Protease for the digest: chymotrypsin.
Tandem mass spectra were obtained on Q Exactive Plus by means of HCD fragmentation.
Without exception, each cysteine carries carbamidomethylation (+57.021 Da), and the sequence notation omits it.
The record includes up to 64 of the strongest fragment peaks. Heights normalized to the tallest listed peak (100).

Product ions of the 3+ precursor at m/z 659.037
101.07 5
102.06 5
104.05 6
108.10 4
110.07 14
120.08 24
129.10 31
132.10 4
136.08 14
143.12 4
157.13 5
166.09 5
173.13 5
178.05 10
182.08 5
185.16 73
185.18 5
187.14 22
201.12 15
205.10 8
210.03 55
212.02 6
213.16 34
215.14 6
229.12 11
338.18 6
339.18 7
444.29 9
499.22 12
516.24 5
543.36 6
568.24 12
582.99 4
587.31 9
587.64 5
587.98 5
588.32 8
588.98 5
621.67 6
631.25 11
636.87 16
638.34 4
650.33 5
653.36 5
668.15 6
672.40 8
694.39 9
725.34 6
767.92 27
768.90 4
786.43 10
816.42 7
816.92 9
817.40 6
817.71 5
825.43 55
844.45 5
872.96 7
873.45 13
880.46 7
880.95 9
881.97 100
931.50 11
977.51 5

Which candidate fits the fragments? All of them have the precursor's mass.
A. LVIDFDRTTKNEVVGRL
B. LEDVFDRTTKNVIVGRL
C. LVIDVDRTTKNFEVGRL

LVIDFDRTTKNEVVGRL, listed as A.

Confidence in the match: 99%
What each peak is: 102.06: imm(E), 120.08: imm(F), 132.10: y1, 185.16: a2, 201.12: internal ID-28, 213.16: b2, 229.12: internal ID, 444.29: y4, 543.36: y5, 588.32: y15^3, 636.87: y11^2, 653.36: prec-17^3, 672.40: y6, 694.39: y12^2, 767.92: y13^2, 786.43: y7, 816.42: y14-18^2, 816.92: y14-17^2, 825.43: y14^2, 844.45: b15^2, 872.96: y15-18^2, 873.45: y15-17^2, 881.97: y15^2, 931.50: y16^2